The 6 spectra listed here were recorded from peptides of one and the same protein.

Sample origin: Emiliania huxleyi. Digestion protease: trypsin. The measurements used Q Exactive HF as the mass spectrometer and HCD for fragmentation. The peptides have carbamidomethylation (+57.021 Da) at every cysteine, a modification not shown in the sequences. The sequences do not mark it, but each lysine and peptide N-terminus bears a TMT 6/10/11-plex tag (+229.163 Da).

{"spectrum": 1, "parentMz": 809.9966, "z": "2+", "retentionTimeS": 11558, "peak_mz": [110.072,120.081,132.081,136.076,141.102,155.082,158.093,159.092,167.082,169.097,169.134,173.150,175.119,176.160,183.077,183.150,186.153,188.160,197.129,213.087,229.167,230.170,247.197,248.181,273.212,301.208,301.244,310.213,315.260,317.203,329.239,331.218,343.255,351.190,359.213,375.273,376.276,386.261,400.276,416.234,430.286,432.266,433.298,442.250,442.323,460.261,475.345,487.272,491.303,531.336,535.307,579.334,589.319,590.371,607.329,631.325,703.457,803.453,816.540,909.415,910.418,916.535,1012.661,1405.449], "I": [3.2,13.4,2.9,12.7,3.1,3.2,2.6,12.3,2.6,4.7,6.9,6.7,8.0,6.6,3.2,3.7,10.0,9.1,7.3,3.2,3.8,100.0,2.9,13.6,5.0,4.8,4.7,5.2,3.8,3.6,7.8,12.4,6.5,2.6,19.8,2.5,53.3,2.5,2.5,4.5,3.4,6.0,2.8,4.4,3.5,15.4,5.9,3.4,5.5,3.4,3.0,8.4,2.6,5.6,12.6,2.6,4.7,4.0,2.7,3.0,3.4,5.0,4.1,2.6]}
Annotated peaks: 120.08 (imm F); 230.17 (tag ion); 310.21 (internal PVI); 331.22 (a1); 359.21 (b1); 376.28 (y1); 432.27 (a2); 442.25 (b2-H2O); 460.26 (b2); 491.30 (y2); 579.33 (a3); 589.32 (b3-H2O); 590.37 (y3); 607.33 (b3); 703.46 (y4); 803.45 (b5); 816.54 (y5); 916.54 (b6); 1012.66 (y7)
Proposed sequence: ETFPVILVDK
Certainty: confident
Alternatives: none

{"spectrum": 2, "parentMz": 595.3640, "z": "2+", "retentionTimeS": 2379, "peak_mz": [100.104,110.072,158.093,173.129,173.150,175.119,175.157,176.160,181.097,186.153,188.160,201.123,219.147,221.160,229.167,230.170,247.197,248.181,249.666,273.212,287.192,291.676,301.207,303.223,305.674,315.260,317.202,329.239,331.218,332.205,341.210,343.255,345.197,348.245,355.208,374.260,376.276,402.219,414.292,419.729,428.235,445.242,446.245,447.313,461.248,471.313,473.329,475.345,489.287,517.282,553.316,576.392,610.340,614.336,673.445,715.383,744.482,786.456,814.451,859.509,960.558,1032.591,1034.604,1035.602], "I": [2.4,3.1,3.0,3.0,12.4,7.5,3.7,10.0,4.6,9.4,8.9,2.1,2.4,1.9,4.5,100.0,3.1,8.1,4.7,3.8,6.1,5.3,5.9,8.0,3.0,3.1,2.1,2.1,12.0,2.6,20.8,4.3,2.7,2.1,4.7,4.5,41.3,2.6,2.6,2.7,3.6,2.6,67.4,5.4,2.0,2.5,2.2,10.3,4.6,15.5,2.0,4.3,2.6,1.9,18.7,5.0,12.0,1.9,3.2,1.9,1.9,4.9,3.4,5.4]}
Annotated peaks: 173.13 (internal TV-CO); 201.12 (internal TV); 230.17 (tag ion); 303.22 (a1); 331.22 (b1); 376.28 (y1); 428.24 (b2-H2O); 446.25 (b2); 475.35 (y2); 489.29 (a3); 517.28 (b3); 576.39 (y3); 614.34 (b4); 673.45 (y4); 715.38 (b5); 744.48 (y5); 786.46 (a6); 814.45 (b6); 859.51 (y6)
Proposed sequence: TDAPTVK
Certainty: confident
Alternatives: none

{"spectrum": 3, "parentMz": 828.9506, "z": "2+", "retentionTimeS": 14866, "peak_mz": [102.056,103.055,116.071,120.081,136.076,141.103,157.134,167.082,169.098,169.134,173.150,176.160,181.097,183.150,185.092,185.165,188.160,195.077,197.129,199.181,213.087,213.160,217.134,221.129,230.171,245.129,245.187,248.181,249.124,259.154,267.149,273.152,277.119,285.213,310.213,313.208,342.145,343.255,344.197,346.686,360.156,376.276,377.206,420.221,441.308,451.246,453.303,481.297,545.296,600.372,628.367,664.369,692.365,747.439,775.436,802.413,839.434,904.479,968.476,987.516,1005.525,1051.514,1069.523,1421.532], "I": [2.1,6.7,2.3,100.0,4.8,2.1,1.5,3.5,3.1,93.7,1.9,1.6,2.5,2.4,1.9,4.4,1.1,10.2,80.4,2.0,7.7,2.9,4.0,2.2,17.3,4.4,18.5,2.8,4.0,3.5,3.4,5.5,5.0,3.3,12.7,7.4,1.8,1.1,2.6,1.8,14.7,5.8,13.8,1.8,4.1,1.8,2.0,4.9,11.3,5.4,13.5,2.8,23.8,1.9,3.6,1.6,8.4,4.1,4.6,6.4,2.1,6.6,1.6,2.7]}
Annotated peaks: 102.06 (imm E); 120.08 (imm F); 230.17 (tag ion); 245.19 (y2); 310.21 (internal PVI); 344.20 (internal FPV); 377.21 (b1); 441.31 (y4); 481.30 (b3-CH4SO); 545.30 (b3); 628.37 (b4-CH4SO); 664.37 (a4); 692.37 (b4); 775.44 (b5-CH4SO); 839.43 (b5); 904.48 (b6-CH4SO); 968.48 (b6); 1005.53 (b7-CH4SO); 1051.51 (b7-H2O); 1069.52 (b7)
Proposed sequence: M[Oxidation]PAFFETFPVIL
Certainty: confident
Alternatives: none

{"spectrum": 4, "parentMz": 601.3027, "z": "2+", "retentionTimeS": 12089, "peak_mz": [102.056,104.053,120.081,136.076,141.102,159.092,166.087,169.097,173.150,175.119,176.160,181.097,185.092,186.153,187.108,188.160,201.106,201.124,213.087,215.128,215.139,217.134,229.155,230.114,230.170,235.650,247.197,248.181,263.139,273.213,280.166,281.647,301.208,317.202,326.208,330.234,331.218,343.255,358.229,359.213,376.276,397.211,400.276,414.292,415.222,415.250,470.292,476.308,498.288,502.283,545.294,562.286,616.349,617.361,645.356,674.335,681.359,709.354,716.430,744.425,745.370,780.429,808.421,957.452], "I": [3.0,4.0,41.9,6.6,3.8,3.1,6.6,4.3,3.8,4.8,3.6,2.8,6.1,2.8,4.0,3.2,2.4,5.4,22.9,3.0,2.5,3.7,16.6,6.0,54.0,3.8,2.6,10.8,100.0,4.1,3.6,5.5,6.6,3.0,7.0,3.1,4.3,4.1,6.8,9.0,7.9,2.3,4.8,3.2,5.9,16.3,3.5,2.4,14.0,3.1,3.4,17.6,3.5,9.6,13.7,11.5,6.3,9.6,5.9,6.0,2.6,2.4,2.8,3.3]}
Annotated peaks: 104.05 (imm M); 120.08 (imm F); 166.09 (y1); 230.17 (tag ion); 263.14 (y2); 330.23 (a1); 358.23 (b1); 415.25 (b2); 498.29 (b3-CH4SO); 562.29 (b3); 645.36 (b4-CH4SO); 681.36 (a4); 709.35 (b4); 744.43 (b5-CH4SO); 780.43 (a5); 808.42 (b5)
Proposed sequence: QGM[Oxidation]FVMPF
Certainty: confident
Alternatives: none

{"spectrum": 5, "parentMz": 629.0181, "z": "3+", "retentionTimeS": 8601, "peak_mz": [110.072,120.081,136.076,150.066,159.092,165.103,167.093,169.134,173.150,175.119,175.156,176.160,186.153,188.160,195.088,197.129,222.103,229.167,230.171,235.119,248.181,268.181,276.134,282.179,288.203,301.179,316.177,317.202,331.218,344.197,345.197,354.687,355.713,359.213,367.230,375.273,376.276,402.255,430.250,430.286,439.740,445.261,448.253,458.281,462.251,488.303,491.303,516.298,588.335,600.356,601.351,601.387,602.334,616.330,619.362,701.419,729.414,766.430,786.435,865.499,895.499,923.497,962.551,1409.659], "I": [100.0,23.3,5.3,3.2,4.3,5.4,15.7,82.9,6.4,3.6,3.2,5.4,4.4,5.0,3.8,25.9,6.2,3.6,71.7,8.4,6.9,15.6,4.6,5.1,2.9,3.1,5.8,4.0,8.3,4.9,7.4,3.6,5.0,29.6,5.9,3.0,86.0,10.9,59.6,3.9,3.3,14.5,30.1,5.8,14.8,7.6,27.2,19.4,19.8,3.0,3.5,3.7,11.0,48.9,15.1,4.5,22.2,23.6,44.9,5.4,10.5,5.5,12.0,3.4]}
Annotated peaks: 110.07 (imm H); 120.08 (imm F); 159.09 (imm W); 167.09 (internal GH-CO); 169.13 (internal PV-CO); 195.09 (internal GH); 197.13 (internal PV); 230.17 (tag ion); 235.12 (internal HP); 276.13 (internal FQ); 301.18 (y3-H2O++); 331.22 (a1); 344.20 (internal PVF); 359.21 (b1); 376.28 (y1); 402.26 (a2); 430.25 (b2); 462.25 (b6++); 491.30 (y2); 588.34 (a3); 601.35 (y3-H2O); 602.33 (y3-NH3); 616.33 (b3); 619.36 (y3); 701.42 (a4); 729.41 (b4); 766.43 (y4); 786.44 (b5); 865.50 (y5); 895.50 (a6); 923.50 (b6); 962.55 (y6)
Proposed sequence: EAWLGHPVFQDK
Certainty: confident
Alternatives: none

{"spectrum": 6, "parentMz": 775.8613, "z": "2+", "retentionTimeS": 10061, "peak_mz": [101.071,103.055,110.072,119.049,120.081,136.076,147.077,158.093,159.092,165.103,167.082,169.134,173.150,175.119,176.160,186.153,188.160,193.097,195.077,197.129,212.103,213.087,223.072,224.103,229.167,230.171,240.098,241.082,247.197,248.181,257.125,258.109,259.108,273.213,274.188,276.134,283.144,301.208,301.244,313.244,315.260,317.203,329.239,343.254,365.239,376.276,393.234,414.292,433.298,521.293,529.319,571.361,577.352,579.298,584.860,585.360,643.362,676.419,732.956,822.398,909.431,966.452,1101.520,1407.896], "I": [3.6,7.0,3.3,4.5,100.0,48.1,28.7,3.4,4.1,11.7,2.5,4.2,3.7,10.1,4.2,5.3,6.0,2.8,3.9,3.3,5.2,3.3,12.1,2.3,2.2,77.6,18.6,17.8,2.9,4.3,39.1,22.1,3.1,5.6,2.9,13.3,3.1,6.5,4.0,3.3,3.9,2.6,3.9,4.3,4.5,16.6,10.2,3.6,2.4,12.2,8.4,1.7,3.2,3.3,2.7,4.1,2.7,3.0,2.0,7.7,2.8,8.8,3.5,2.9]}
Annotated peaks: 101.07 (imm Q); 120.08 (imm F); 136.08 (imm Y); 147.08 (y1); 159.09 (imm W); 230.17 (tag ion); 257.13 (y2-H2O); 258.11 (y2-NH3); 365.24 (a1); 393.23 (b1); 521.29 (b2); 822.40 (b4); 909.43 (b5); 966.45 (b6)
Proposed sequence: YQWDSGYFQQ
Certainty: confident
Alternatives: none

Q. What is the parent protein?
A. Photosystem II CP47 reaction center protein (psbB, Q4G3C5).

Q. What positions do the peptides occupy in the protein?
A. QGMFVMPF (58-65), YQWDSGYFQQ (273-282), EAWLGHPVFQDK (338-349), MPAFFETFPVIL (359-370), ETFPVILVDK (364-373), TDAPTVK (412-418).

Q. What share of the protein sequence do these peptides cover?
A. The coverage comes to 52 of 509 residues, or 10%.